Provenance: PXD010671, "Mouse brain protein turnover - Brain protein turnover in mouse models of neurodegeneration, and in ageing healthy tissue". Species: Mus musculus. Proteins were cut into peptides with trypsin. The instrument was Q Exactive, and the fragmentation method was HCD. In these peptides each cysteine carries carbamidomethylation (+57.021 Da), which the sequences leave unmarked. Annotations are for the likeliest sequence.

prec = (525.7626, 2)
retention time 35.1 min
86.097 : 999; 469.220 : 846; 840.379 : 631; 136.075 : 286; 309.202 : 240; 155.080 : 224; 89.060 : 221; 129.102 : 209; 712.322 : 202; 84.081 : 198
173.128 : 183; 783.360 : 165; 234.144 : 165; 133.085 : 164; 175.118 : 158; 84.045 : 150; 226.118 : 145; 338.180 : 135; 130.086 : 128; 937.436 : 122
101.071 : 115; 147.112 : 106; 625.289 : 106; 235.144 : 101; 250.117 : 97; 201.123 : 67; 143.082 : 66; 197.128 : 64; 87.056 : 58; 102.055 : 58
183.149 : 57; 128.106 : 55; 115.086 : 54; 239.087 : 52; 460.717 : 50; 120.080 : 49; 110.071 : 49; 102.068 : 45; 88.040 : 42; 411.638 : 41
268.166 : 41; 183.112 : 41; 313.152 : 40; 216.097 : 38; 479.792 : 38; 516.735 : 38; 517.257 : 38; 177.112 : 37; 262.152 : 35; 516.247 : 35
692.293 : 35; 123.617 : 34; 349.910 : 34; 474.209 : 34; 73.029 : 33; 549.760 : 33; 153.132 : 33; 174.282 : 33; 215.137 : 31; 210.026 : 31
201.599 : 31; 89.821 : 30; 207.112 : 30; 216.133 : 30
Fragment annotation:
m/z 84.05: E-H2O immonium
m/z 86.10: L/I immonium
m/z 102.06: E immonium
m/z 136.08: Y immonium
m/z 155.08: internal-PG
m/z 175.12: y1
m/z 183.15: a2
m/z 216.10: internal-GAS
m/z 226.12: internal-PGA
m/z 268.17: b3
m/z 313.15: y5++
m/z 338.18: y2
m/z 469.22: y9++
m/z 625.29: y5
m/z 712.32: y6
m/z 783.36: y7
m/z 840.38: y8
m/z 937.44: y9
Matches:
1. LPGASSAEYR - almost certain
Modified residues: none
Molecular formula: C45H71N13O16
Calculated mass: 1049.5142 Da
Precursor mass error: -3.4 ppm
Intensity explained: 57%
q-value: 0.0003
Protein match: Son of sevenless homolog 1 (Sos1, Q62245)
Protein's organism: Mus musculus
Precursor neutral mass: 1049.511 Da